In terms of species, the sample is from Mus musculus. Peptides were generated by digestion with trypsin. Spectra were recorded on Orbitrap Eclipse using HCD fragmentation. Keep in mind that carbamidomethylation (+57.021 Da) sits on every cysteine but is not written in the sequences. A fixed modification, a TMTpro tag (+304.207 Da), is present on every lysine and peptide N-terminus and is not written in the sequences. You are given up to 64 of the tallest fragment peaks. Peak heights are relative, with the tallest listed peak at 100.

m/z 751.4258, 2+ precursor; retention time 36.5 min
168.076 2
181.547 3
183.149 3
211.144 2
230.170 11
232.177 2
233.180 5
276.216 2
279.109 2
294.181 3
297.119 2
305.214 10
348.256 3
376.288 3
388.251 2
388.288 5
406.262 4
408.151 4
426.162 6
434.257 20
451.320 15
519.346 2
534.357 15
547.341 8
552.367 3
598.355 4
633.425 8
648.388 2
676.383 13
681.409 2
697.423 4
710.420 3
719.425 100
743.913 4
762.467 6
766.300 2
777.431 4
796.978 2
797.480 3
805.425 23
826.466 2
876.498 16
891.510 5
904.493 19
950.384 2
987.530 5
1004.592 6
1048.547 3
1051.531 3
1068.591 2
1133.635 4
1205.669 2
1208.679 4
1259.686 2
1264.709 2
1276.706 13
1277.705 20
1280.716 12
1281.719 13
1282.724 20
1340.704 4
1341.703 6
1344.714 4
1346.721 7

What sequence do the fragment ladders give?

Taking the precursor at m/z 751.4258 with its charge of 2+, we get a neutral mass of 1500.837 Da.

y ladder, read from the C-terminal end, beginning with water plus a proton (19.018):
y1 451.320: +432.302 = K(+304.21)
y2 598.355: +147.035 = M(+15.99)
y3 697.423: +99.068 = V
y4 826.466: +129.043 = E
y6 1068.591: +242.125 = possibly E + L/I
How far from the last y ion to MH+? 433.25 = E with the terminal +304.21

b-ion series, N-terminus onward, starting at 1.007 (a proton):
b1 434.257: +433.250 = E with the terminal +304.21
b2 547.341: +113.084 = L/I
b3 676.383: +129.042 = E
b4 805.425: +129.042 = E
b5 904.493: +99.068 = V
b6 1051.531: +147.038 = M(+15.99)
Whole peptide (MH+, less water) minus the last b ion: 432.30 = K(+304.21)

The matched peptide is ELEEVM[Oxidation]K, calculated mass 1500.835 Da. Telling L from I takes more than these masses.

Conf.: near certain
Fragment matches: 305.214 (intact tag), 406.262 (a1), 434.257 (b1), 451.320 (y1), 519.346 (a2), 534.357 (y2-CH4SO), 547.341 (b2), 598.355 (y2), 633.425 (y3-CH4SO), 648.388 (a3), 676.383 (b3), 697.423 (y3), 719.425 (precursor-CH4SO++), 762.467 (y4-CH4SO), 777.431 (a4), 805.425 (b4), 826.466 (y4), 876.498 (a5), 891.510 (y5-CH4SO), 904.493 (b5), 987.530 (b6-CH4SO), 1004.592 (y6-CH4SO), 1051.531 (b6), 1068.591 (y6)